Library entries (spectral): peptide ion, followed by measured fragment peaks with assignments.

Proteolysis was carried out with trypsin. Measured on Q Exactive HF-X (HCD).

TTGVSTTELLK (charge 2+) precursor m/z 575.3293
1048.602/47 <y(10)>
947.555/888 <y(9)>
929.541/41 <y(9)-18>
905.497/540
890.531/125 <y(8)>
888.513/41
870.485/36
792.413/732
791.462/898 <y(7)>
773.454/41 <y(7)-18>
755.440/44
721.372/648
704.432/165 <y(6)>
688.359/51
664.352/90
645.359/55
603.380/115 <y(5)>
593.314/175
544.311/150
532.270/80
514.258/63
506.281/71
502.330/48 <y(4)>
445.235/37 <int. TTEL>
435.242/41
419.182/48 <int. STTE>
401.172/43
373.285/106 <y(3)>
358.220/151
344.186/42 <int. TEL>
331.202/182
313.195/61
300.946/68
297.160/43
272.176/65
269.164/55
260.201/108 <y(2)>
260.128/233 <b(3)>
258.148/51 <int. TGV>
255.149/68
245.135/605
244.169/81
242.117/401 <b(3)-18>
235.131/64
233.136/125
217.140/999
203.106/547 <b(2)>
199.184/35
198.090/74
185.131/100
185.094/191 <b(2)-18>
175.110/797 <a(2)>
172.118/183
169.136/62
159.079/98 <int. TG>
157.136/74
157.099/334 <int. GV>
147.115/163 <y(1)>
130.088/649 <y(1)-17>
129.104/245 <y(1)-18>
120.082/40
112.078/99
105.280/36
104.055/101
Chance of being right: 99%